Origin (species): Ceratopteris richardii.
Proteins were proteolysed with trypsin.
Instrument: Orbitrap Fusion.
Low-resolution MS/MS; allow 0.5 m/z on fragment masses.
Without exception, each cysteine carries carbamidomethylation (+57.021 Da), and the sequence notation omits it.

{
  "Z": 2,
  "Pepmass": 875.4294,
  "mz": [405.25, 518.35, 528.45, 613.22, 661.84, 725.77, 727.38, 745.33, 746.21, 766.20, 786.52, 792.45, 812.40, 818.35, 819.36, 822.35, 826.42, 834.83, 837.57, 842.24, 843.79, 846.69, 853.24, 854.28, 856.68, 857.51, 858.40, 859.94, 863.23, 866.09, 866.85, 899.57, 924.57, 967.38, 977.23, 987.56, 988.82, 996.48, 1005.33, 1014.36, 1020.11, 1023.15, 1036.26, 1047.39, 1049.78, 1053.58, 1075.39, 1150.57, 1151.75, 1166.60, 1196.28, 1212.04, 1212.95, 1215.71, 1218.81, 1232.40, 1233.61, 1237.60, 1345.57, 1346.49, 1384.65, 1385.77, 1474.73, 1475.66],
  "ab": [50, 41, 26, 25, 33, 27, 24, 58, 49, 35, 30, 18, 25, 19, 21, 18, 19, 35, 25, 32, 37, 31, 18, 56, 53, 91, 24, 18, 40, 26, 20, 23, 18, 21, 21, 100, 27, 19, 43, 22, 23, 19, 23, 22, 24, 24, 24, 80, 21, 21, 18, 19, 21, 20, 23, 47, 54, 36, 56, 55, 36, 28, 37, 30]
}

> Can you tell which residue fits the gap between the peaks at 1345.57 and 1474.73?
Measured gap 129.16 versus residue mass 129.04: a match to glutamate (E).

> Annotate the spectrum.
405.25 y3 +ETR | 518.35 y4 +L | 745.33 y6 +NL | 987.56 y8 +LE | 1150.57 y9 +Y | 1237.60 y10 +S | 1384.65 y11 +F | 766.20 y12(2+) +M[Oxidation] | 1005.33 b8 | 1232.40 b10 +NL | 1345.57 b11 +L | 1474.73 b12 +E | 727.38 y6-H2O | 1151.75 y9 M+1 | 1346.49 b11 M+1 | 1385.77 y11 M+1 | 1475.66 b12 M+1

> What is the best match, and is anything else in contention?
AFM[Oxidation]FSYLENLLETR [99%]